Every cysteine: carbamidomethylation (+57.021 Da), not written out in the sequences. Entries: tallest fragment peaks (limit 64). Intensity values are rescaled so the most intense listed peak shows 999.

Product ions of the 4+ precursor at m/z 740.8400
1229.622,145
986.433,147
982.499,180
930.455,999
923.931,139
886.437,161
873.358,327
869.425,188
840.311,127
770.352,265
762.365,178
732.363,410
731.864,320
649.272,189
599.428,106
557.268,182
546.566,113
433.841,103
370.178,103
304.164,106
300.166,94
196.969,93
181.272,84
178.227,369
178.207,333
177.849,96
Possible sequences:
- EPTSSEQGGLEGSGSAAGEGK(+114.04)PALSEEER (0.90)
Mods: a diglycine remnant of ubiquitin on K21
Formula: C118H190N36O53
Mass error: +1.0 ppm
Bond coverage: 7 of 28
Observed mass: 2959.331 Da
Order not shown by the fragments: E1-G9, E11-E19, G20-K21, P22-A23, S25-E27, E28-R29
Fragment ions:
930.455 → y_8
873.358 → b_9
649.272 → y_5
762.365 → y_6
986.433 → b_10
1229.622 → y_10
304.164 → y_2

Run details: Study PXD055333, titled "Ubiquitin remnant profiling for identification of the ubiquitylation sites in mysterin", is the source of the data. The sample was obtained from Homo sapiens. Conditions of this sample: strain: HEK293T; material: cells; genotype: mysterin wild type overexpression; extract: K-ε-GG ubiquitin remnant peptide enrichment. Protease for the digest: trypsin. Instrument used: Orbitrap Fusion Lumos. Fragmentation used: HCD.